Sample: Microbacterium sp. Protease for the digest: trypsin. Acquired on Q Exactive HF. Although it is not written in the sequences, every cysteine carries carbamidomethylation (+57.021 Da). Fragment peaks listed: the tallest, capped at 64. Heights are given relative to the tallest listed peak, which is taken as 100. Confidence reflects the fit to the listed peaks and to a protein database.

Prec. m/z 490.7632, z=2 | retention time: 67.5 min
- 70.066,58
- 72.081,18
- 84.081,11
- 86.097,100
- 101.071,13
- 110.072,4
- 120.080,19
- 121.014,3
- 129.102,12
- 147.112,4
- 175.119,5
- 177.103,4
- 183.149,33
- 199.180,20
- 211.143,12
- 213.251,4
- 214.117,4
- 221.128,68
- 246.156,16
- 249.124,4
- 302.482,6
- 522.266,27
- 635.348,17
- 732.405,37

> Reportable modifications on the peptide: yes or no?
No, nothing to report.

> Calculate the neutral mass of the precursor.
Neutral mass: 979.512 Da; formula: (m/z − 1.00728) × 2.

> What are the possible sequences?
TFPLFEAR
Posterior probability: 0.99

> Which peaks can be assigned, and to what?
Imm-P: 70.066
Imm-L/I: 86.097
Imm-F: 120.080
y1+: 175.119
int PL-CO: 183.149
int PL: 211.143
a2+: 221.128
y2+: 246.156
b2+: 249.124
y4+: 522.266
y5+: 635.348
y6+: 732.405

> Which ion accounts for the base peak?
The signal at m/z 86.097 is annotated Imm-L/I: the immonium ion of leucine or isoleucine.

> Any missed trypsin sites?
None.

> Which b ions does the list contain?
b2.